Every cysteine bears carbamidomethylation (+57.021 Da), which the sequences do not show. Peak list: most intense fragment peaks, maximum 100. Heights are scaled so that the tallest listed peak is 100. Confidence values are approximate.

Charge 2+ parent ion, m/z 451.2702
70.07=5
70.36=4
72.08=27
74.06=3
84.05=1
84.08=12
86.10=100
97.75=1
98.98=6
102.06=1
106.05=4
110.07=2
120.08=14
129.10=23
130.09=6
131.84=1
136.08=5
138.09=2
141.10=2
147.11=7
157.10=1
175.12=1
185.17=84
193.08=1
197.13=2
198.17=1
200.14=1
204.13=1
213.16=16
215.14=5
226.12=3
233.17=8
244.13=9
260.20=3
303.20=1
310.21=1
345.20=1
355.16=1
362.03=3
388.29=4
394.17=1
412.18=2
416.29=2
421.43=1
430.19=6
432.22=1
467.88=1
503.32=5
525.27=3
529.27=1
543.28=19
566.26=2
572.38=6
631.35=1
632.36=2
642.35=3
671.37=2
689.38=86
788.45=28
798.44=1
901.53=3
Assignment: LVGEDKIK
Certainty: very strong, 99%
Mods: none; Error: -2.4 ppm; Explained intensity: 78%; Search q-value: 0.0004; Source protein: CubicO group peptidase, beta-lactamase class C family (SAMN05444388_102367, A0A1M5J3V2); Organism: Flavobacterium johnsoniae; Precursor neutral mass: 900.526 Da
Explained peaks: y(1) = 147.11, y(2) = 260.20, y(3) = 388.29, y(4) = 503.32, y(5) = 632.36, y(6) = 689.38, y(6)^2 = 345.20, y(7) = 788.45, b(2) = 213.16, b(6) = 642.35, y(1)-H2O = 129.10, y(1)-NH3 = 130.09, y(6)-H2O = 671.37, a(2) = 185.17, precursor = 901.53, VG internal = 157.10, DK internal = 244.13, GEDK internal = 430.19, imm. V = 72.08, imm. E-H2O = 84.05, imm. K-NH3 = 84.08, imm. L/I = 86.10, imm. E = 102.06

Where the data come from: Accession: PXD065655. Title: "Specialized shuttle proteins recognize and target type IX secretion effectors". The sample comes from Flavobacterium johnsoniae. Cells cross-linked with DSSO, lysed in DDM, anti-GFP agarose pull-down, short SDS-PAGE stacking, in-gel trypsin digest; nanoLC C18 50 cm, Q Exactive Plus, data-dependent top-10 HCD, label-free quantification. Experimental condition: strain: CJ1827 (streptomycin-resistant derivative of ATCC 17061); material: cell lysate; medium: Casitone Yeast Extract (CYE); extract: anti-GFP co-immunoprecipitation after DSSO cross-linking. The proteins were cleaved with trypsin. The measurements were made on Q Exactive Plus. Charge deconvolution was applied to those fragments whose charge was readable.